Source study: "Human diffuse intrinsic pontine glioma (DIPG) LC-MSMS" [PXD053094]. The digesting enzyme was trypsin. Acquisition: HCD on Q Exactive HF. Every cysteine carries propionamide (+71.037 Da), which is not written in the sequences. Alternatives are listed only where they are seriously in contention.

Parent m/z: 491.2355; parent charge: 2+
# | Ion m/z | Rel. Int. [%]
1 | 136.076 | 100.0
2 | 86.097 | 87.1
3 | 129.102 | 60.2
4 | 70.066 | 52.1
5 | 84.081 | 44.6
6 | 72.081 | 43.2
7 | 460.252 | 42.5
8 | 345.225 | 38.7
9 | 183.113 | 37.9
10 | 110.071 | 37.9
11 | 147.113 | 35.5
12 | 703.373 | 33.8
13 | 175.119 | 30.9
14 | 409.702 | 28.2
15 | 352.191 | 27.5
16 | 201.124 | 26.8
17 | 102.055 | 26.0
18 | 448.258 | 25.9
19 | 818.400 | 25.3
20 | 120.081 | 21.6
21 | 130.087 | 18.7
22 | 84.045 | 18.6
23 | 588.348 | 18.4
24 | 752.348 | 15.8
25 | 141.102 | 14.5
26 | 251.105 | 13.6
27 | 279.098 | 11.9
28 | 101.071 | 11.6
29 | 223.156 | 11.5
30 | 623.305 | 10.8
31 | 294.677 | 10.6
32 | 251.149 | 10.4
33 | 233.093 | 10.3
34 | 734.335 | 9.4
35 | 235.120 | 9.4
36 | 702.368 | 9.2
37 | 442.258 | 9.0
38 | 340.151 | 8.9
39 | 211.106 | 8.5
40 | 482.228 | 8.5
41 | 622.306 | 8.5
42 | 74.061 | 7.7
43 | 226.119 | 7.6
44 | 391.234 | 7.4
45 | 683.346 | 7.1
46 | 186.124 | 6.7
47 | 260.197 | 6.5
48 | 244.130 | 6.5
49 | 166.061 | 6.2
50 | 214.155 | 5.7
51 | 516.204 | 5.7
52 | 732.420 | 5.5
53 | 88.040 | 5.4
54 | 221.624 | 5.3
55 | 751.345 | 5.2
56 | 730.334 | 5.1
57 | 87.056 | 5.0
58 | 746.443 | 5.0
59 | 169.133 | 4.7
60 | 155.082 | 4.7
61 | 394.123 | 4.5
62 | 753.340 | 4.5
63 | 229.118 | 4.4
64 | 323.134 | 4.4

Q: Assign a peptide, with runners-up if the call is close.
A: YDDKDGLR, almost certain

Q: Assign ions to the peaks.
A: 84.081 [imm(K-NH3)] | 86.097 [imm(L/I)] | 88.040 [imm(D)] | 136.076 [imm(Y)] | 175.119 [y1] | 221.624 [y4-H2O++] | 244.130 [int DK] | 251.105 [a2] | 279.098 [b2] | 294.677 [y5++] | 345.225 [y3] | 352.191 [y6++] | 394.123 [b3] | 409.702 [y7++] | 460.252 [y4] | 482.228 [prec-H2O++] | 588.348 [y5] | 703.373 [y6] | 818.400 [y7]

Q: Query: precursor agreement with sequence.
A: A theoretical m/z of 491.2354 puts the error at +0.1 ppm.